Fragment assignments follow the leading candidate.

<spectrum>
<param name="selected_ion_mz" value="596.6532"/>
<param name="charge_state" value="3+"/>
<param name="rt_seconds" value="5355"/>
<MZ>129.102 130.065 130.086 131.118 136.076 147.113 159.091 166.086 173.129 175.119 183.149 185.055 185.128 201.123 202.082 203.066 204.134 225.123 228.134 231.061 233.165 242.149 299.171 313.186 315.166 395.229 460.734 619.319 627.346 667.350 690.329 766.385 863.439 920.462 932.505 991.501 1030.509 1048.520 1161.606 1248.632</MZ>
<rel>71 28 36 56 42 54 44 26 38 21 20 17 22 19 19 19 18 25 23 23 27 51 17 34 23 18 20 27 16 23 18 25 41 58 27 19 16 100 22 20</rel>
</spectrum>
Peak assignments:
- y1 +K, 147.113
- y3 +TF, 395.229
- y5 +SH, 619.319
- y6 +F, 766.385
- y7 +P, 863.439
- y8 +G, 920.462
- y8(2+), 460.734
- y9 +A, 991.501
- y10 +G, 1048.520
- y11 +L, 1161.606
- y12 +S, 1248.632
- b2 +IQ, 242.149
- b3 +A, 313.186
- b6 +LNS, 627.346
- y1-H2O, 129.102
- y1-NH3, 130.086
- y10-H2O, 1030.509
- b2-NH3, 225.123
- internal SL-CO, 173.129
- internal AL, 185.128
- internal SL, 201.123
- internal NS, 202.082
- internal LN, 228.134
- internal ALN, 299.171
- internal LNS, 315.166
Proposed peptides: {"IQALNSLGAGPFSHTFK": 0.99}
Chemical formula: C82H126N22O23
Mass error: +0.6 ppm
Intensity explained: 67%
Cleavages seen: 12 of 16
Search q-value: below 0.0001
Measured neutral mass: 1786.938 Da
Order not fixed by the main ion series: I1-Q2, L4-N5, S13-H14, T15-F16

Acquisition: Species: Dicentrarchus labrax. Protein digestion was performed with trypsin. Instrument for these spectra: Q Exactive.